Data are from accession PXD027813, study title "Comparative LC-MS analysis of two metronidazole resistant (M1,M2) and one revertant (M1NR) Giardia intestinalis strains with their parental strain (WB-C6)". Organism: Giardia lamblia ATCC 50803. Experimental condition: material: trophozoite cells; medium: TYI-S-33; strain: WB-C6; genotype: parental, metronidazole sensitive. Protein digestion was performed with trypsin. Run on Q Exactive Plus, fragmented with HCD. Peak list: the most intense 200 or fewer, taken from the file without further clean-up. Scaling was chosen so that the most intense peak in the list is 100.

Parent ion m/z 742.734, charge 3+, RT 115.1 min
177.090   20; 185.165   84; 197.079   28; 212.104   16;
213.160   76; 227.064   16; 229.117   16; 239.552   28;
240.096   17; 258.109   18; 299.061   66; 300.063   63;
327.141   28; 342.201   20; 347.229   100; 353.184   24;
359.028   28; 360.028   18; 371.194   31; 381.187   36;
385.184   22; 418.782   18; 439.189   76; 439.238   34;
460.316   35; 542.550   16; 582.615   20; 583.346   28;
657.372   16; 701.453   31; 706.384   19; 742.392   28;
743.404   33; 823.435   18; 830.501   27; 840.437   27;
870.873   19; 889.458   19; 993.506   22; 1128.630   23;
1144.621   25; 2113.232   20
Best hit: LVELQEQLEDAQEQLLSLK
Est. probability: 99%
PTMs: none
Formula: C97H164N24O35
Calculated mass: 2225.1791 Da
Share of listed intensity explained: 43%
Bonds covered: 9 of 18
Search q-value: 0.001
Measured neutral mass: 2225.180 Da
Peak annotations: 185.165 = a2, 213.160 = b2, 229.117 = int. VE, 240.096 = int. QE-18, 258.109 = int. QE, 342.201 = b3, 347.229 = y3, 353.184 = int. ELQ-18, 371.194 = int. ELQ, 460.316 = y4, 583.346 = b5, 701.453 = y6, 830.501 = y7, 840.437 = b7, 1144.621 = y10